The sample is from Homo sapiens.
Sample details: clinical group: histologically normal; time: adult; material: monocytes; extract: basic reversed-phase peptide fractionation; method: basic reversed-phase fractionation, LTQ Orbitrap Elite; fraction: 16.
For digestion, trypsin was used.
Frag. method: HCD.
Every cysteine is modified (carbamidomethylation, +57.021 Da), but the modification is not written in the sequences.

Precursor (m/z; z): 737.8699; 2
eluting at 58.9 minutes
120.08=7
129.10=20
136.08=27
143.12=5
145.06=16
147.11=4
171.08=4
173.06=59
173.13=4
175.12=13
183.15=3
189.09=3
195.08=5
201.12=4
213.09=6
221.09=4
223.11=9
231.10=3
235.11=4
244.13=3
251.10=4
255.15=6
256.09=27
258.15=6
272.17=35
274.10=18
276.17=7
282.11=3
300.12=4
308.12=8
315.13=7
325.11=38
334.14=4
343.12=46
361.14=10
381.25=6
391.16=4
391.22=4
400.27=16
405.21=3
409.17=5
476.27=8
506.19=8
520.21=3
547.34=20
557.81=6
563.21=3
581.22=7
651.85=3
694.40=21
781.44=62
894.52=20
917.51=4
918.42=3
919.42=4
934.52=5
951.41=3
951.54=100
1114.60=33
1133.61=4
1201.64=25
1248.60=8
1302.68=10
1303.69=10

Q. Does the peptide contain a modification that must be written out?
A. Yes, modified as follows: carbamylation on the N-terminus.

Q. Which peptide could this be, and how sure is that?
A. [Carbamyl]-ETSYGLSFFKPR (prob. 99%)

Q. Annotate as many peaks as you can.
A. 175.12: y1+, 272.17: y2+, 400.27: y3+, 547.34: y4+, 694.40: y5+, 781.44: y6+, 391.22: y6++, 894.52: y7+, 951.54: y8+, 476.27: y8++, 1114.60: y9+, 557.81: y9++, 1201.64: y10+, 1302.68: y11+, 651.85: y11++, 173.06: b1+, 274.10: b2+, 361.14: b3+, 581.22: b5+, 255.15: y2-NH3+, 934.52: y8-NH3+, 256.09: b2-H2O+, 343.12: b3-H2O+, 506.19: b4-H2O+, 563.21: b5-H2O+, 145.06: a1+, 171.08: TS-H2O internal, 173.13: LS-CO internal, 189.09: TS internal, 201.12: LS internal, 221.09: YG internal, 223.11: SY-CO internal, 235.11: SF internal, 251.10: SY internal, 258.15: GLS internal, 276.17: FK internal, 308.12: SYG internal, 405.21: GLSF internal, 409.17: TSYG internal, 120.08: immonium F, 136.08: immonium Y, 1303.69: y11+ M+1

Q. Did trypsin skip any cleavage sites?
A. Zero missed sites.